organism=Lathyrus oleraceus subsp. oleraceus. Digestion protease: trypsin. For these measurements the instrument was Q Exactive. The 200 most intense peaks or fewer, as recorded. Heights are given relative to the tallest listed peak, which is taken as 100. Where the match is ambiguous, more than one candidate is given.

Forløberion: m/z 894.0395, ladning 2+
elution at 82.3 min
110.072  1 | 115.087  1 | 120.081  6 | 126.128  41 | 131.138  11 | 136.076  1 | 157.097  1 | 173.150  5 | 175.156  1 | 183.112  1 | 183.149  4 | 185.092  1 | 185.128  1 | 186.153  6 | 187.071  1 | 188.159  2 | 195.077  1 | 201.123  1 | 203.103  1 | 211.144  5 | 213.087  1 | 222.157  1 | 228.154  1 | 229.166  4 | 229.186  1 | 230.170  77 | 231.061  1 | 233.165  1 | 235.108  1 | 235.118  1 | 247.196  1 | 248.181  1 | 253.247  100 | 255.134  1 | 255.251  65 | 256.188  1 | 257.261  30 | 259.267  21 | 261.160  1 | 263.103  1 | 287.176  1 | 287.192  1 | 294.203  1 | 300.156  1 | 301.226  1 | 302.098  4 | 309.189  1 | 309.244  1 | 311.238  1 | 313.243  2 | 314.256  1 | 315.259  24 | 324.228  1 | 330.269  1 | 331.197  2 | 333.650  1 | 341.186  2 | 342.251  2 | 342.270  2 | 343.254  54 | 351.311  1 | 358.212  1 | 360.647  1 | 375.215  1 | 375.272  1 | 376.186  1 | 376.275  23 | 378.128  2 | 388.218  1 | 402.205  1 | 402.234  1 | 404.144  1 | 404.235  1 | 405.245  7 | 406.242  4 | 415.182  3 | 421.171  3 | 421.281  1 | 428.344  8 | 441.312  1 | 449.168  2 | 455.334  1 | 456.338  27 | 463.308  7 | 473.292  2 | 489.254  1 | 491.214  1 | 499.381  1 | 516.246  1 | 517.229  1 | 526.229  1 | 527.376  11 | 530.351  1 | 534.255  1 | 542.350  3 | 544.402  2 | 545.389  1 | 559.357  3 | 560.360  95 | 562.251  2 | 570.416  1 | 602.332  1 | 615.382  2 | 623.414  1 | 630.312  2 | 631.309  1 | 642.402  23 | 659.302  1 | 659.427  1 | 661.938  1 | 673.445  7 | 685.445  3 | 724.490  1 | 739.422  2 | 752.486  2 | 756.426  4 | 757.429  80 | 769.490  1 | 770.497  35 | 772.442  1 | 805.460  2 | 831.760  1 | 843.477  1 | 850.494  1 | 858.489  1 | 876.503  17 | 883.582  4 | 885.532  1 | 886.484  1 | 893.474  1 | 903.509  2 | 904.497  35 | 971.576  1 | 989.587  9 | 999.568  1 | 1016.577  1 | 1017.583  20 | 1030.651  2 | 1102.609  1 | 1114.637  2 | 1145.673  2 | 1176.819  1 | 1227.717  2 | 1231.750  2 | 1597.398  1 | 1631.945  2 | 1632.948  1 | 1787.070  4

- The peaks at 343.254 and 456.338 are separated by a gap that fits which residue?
  The distance between the peaks is 113.084, which fits the residue mass of leucine or isoleucine (L/I), 113.084.

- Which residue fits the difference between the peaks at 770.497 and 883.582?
  Gap 113.085: leucine or isoleucine (L/I), residue mass 113.084.

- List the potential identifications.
  (tmt)-LIADDFLPLPSK(tmt)
Conf.: 0.99

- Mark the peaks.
  - 560.360: y3+
- 757.429: b5+
- 230.170: whole tag
- 343.254: b1+
- 126.128: reporter ion
- 904.497: b6+
- 770.497: y5+
- 456.338: b2+
- 315.259: a1+
- 376.275: y1+
- 642.402: b4+
- 1017.583: b7+
- 876.503: a6+
- 131.138: reporter ion
- 527.376: b3+
- 989.587: a7+
- 428.344: a2+
- 673.445: y4+
- 463.308: y2+
- 120.081: immonium F
- 211.144: int. LP
- 183.149: int. LP-CO
- 302.098: int. ADD
- 883.582: y6+
- 1787.070: prec+
- 542.350: y3-H2O+
- 415.182: int. IADD
- 739.422: b5-H2O+
- 1030.651: y7+
- 378.128: int. DDF
- 449.168: int. ADDF
- 1227.717: b9+
- 752.486: y5-H2O+
- 1114.637: b8+
- 1145.673: y8+
- 261.160: int. FL
- 235.108: int. DF-CO
- 263.103: int. DF
- 999.568: b7-H2O+
- 185.128: int. IA
- 300.156: int. IAD
- 499.381: a3+
- 886.484: b6-H2O+
- 185.092: int. PS
- 376.186: int. DFL
- 187.071: int. AD
- 885.532: prec-NH3++
- 157.097: int. PS-CO
- 324.228: int. LPL
- 491.214: int. DDFL
- 233.165: int. FL-CO
- 358.212: int. FLP
- 231.061: int. DD
- 421.281: int. LPLP